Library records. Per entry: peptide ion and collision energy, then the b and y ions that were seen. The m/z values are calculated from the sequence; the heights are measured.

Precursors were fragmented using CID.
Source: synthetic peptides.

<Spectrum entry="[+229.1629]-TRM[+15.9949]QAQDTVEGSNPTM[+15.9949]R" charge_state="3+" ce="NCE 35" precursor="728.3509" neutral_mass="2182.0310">
<MZ>538.771 589.295 638.829 703.351 778.351 833.450 907.394 1107.510</MZ>
<y>100 14 29 14 29 14 14 29</y>
<annotation>"b7++" "b8++" "b9++" "b10++" "y7+" "b5+" "y8+" "y10+"</annotation>
</Spectrum>

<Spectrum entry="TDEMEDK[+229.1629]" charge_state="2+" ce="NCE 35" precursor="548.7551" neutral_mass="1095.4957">
<MZ>217.082 346.124 376.276 440.718 477.165 491.303 498.231 606.208 620.345 721.234 751.386 880.428</MZ>
<y>16 39 85 18 59 100 6 36 90 17 42 13</y>
<annotation>"b2+" "b3+" "y1+" "y5++" "b4+" "y2+" "y6++" "b5+" "y3+" "b6+" "y4+" "y5+"</annotation>
</Spectrum>

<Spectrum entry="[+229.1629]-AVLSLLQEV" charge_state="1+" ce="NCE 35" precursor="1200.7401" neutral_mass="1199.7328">
<MZ>400.276 513.360 600.392 601.356 713.476 801.472 826.560 900.540 954.619 1083.661</MZ>
<y>28 43 72 66 81 6 100 4 68 57</y>
<annotation>"b2+" "b3+" "b4+" "y5+" "b5+" "y7+" "b6+" "y8+" "b7+" "b8+"</annotation>
</Spectrum>

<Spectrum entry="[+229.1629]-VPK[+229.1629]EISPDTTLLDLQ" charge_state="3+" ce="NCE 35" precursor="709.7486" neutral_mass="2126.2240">
<MZ>260.160 329.239 375.187 488.271 513.342 556.858 601.356 605.384 662.897 763.945 820.487 877.029 900.004 934.543 991.085 1015.531 1102.563</MZ>
<y>3 5 2 3 12 9 3 1 3 8 33 41 13 71 100 1 1</y>
<annotation>"y2+" "b1+" "y3+" "y4+" "b5++" "b6++" "y5+" "b7++" "b8++" "b10++" "b11++" "b12++" "y14++" "b13++" "b14++" "y9+" "y10+"</annotation>
</Spectrum>

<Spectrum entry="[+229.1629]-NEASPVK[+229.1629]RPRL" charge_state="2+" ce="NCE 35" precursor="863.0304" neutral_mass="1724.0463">
<MZ>344.213 385.256 473.256 544.293 591.388 592.856 626.906 631.325 670.906 691.427 719.433 728.378 797.483 827.446 1094.736 1181.768 1184.704 1252.805 1340.805 1437.858</MZ>
<y>3 5 11 5 1 1 21 6 7 4 4 12 100 4 4 2 3 5 6 1</y>
<annotation>"b1+" "y3+" "b2+" "b3+" "y8++" "b7++" "y9++" "b4+" "b8++" "y10++" "b9++" "b5+" "b10++" "b6+" "y7+" "y8+" "b7+" "y9+" "b8+" "b9+"</annotation>
</Spectrum>

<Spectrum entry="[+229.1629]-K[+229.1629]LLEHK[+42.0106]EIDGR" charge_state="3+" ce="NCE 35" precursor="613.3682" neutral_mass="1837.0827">
<MZ>230.629 232.140 294.218 347.167 350.760 407.302 448.733 460.251 471.823 540.352 569.796 587.428 589.294 625.405 626.338 689.927 700.512 746.469 759.400 803.982 813.596 832.493 896.458 942.639 1025.501 1079.698 1138.585</MZ>
<y>3 30 3 1 5 8 4 8 18 11 2 5 5 12 1 16 2 10 6 100 3 9 6 6 3 2 1</y>
<annotation>"y4++" "y2+" "b1++" "y3+" "b2++" "b3++" "y7++" "y4+" "b4++" "b5++" "y9++" "b1+" "y5+" "b6++" "y10++" "b7++" "b2+" "b8++" "y6+" "b9++" "b3+" "b10++" "y7+" "b4+" "y8+" "b5+" "y9+"</annotation>
</Spectrum>

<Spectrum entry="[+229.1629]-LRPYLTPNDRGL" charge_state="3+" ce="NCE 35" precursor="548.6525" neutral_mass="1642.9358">
<MZ>230.629 250.181 336.177 343.254 345.224 380.239 386.701 436.781 460.251 487.305 499.355 574.294 592.853 650.367 651.352 671.347 728.417 759.471 772.395 872.556 885.479 973.603 1145.595</MZ>
<y>2 6 11 3 30 5 3 8 3 23 11 6 12 100 12 39 3 2 14 2 3 5 5</y>
<annotation>"y4++" "b2++" "y6++" "b1+" "y3+" "b4++" "y7++" "b5++" "y4+" "b6++" "b2+" "y5+" "b8++" "b9++" "y11++" "y6+" "b10++" "b4+" "y7+" "b5+" "y8+" "b6+" "y10+"</annotation>
</Spectrum>

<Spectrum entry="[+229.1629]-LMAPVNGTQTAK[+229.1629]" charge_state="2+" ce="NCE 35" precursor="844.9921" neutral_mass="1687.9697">
<MZ>343.254 376.276 447.313 474.295 474.769 545.332 548.361 572.830 608.348 642.385 676.419 741.453 777.467 834.488 855.496 912.517 948.531 1013.565 1047.600 1141.624 1144.652 1215.689 1242.671 1313.708 1346.730</MZ>
<y>31 18 10 55 11 63 11 5 2 5 8 12 5 9 7 3 22 6 6 5 100 27 5 9 24</y>
<annotation>"b1+" "y1+" "y2+" "b2+" "y7++" "b3+" "y3+" "y9++" "y10++" "b4+" "y4+" "b5+" "y5+" "y6+" "b6+" "b7+" "y7+" "b8+" "y8+" "b9+" "y9+" "y10+" "b10+" "b11+" "y11+"</annotation>
</Spectrum>

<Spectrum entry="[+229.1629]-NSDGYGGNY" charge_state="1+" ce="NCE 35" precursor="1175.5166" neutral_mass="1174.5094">
<MZ>344.213 431.245 546.272 603.294 766.357 823.378 832.311 880.400 994.443</MZ>
<y>4 7 100 13 38 23 2 21 62</y>
<annotation>"b1+" "b2+" "b3+" "b4+" "b5+" "b6+" "y8+" "b7+" "b8+"</annotation>
</Spectrum>

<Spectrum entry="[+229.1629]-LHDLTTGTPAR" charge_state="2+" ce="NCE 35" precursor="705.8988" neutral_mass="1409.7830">
<MZ>246.156 343.209 405.240 444.257 455.763 466.246 480.313 484.274 501.278 534.798 583.324 595.340 602.326 618.843 708.424 809.472 816.457 910.520 931.484 967.541 1068.543 1236.679</MZ>
<y>2 26 2 2 2 2 12 2 3 8 2 100 9 4 2 7 100 3 24 3 46 9</y>
<annotation>"y2+" "y3+" "b5++" "y4+" "b6++" "y9++" "b2+" "b7++" "y5+" "b8++" "b9++" "b3+" "y6+" "b10++" "b4+" "b5+" "y8+" "b6+" "y9+" "b7+" "y10+" "b10+"</annotation>
</Spectrum>

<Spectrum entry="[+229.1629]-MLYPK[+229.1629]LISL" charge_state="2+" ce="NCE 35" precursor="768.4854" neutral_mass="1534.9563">
<MZ>361.211 474.295 531.842 546.338 588.384 602.880 637.358 659.422 702.938 802.560 899.613 1062.676 1091.669 1175.760 1204.753</MZ>
<y>20 31 4 24 16 62 44 100 42 3 66 32 1 22 1</y>
<annotation>"b1+" "b2+" "y7++" "b5++" "y8++" "b6++" "b3+" "b7++" "b8++" "y5+" "y6+" "y7+" "b5+" "y8+" "b6+"</annotation>
</Spectrum>